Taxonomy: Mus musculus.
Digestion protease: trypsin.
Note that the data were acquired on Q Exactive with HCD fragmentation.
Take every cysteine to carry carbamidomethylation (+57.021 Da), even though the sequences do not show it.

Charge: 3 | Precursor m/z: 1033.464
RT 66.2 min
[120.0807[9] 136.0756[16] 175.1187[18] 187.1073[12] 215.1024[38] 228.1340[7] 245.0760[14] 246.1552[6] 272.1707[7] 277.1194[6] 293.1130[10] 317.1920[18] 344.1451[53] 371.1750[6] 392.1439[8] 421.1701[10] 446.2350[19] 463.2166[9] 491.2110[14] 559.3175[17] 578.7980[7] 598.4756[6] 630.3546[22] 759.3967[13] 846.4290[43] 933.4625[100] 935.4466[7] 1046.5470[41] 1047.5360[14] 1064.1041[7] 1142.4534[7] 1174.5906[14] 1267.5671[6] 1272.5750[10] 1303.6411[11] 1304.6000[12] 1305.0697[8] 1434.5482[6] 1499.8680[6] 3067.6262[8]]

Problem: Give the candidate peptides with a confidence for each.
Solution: VDEFPLCGHM[+15.9949]VSDEYEQLSSEALEAAR
Confidence: high
Competing matches: -

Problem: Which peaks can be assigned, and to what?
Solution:
* 175.1187 = y1
* 246.1552 = y2
* 317.1920 = y3
* 446.2350 = y4
* 559.3175 = y5
* 630.3546 = y6
* 759.3967 = y7
* 846.4290 = y8
* 933.4625 = y9
* 1046.5470 = y10
* 1174.5906 = y11
* 1303.6411 = y12
* 215.1024 = b2
* 344.1451 = b3
* 491.2110 = b4
* 578.7980 = y11-H2O++
* 187.1073 = a2
* 463.2166 = a4
* 245.0760 = internal DE
* 277.1194 = internal EF
* 293.1130 = internal EY
* 371.1750 = internal PLC
* 392.1439 = internal DEF
* 421.1701 = internal YEQ
* 120.0807 = F immonium
* 136.0756 = Y immonium

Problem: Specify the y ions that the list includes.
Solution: y1, y2, y3, y4, y5, y6, y7, y8, y9, y10, y11 and y12.

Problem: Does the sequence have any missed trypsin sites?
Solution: Missed sites: 0.

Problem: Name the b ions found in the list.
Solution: b2, b3 and b4.